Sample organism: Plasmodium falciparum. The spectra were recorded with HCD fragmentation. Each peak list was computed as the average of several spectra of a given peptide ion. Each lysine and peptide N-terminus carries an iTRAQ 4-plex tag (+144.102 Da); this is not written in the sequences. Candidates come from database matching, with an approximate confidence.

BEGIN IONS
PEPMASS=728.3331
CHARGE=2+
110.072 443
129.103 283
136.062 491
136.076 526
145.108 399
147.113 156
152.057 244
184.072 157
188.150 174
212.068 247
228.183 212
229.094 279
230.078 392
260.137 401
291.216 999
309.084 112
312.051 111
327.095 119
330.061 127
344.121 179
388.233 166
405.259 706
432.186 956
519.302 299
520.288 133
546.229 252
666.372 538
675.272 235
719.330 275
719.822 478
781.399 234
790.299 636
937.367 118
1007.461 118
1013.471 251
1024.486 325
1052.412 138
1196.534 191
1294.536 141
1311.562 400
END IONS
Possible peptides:
#1 DGDNEDFNNK - almost certain
Share of listed intensity explained: 63%
Bond coverage: 8 of 9
Residues whose order the peaks leave open: G2-D3
Annotated peaks: whole tag 145.108, internal NN 229.094, internal DN 230.078, b1 260.137, y1 291.216, y2-NH3 388.233, y2 405.259, b3 432.186, y3 519.302, b4 546.229, y4 666.372, b5 675.272, parent-H2O++ 719.330, parent-NH3++ 719.822, y5 781.399, b6 790.299, b7 937.367, y7-NH3 1007.461, y7 1024.486, y9 1196.534